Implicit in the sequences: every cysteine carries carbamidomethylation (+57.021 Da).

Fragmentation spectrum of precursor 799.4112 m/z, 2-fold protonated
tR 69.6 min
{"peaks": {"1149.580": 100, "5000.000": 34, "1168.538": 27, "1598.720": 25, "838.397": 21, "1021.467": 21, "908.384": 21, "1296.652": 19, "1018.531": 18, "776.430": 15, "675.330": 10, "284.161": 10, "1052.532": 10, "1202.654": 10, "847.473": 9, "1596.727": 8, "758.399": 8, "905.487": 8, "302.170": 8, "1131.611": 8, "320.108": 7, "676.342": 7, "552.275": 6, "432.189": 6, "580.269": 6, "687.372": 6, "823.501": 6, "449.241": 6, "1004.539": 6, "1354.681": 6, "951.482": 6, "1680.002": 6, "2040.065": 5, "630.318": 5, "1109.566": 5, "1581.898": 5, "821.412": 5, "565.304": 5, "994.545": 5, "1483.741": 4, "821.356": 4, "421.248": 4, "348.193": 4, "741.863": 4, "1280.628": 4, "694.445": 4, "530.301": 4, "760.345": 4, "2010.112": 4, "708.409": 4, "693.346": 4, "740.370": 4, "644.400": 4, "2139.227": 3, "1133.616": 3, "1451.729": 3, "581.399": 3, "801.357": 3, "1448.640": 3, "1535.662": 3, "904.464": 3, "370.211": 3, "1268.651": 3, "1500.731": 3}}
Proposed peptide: TSLFPTIYGNDEIK
Confidence: high
Mods: none
Molecular formula: C73H112N16O24
Error: +2.7 ppm
Intensity explained: 36%
Bond coverage: 7 of 13
Precursor neutral mass: 1596.808 Da
Order not fixed by the main ion series: T1-L3, G9-I13
Peak annotations: 284.161: b3-H2O, 302.170: b3, 348.193: int. SLF, 421.248: a4, 449.241: b4, 675.330: y6, 740.370: y13-NH3²⁺, 838.397: y7, 905.487: b8-H2O, 951.482: y8, 1052.532: y9, 1149.580: y10, 1296.652: y11, 1451.729: b13

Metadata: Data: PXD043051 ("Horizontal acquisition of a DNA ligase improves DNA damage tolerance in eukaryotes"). Species: Adineta vaga. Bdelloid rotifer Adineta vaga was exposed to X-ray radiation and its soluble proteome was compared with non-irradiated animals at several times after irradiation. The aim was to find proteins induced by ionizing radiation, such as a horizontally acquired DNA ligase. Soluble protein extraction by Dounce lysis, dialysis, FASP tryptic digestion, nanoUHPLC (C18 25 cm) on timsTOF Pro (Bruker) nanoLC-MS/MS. Sample details: material: whole animal soluble protein extract. The proteins had been digested by trypsin. The peptides were measured on timsTOF Pro.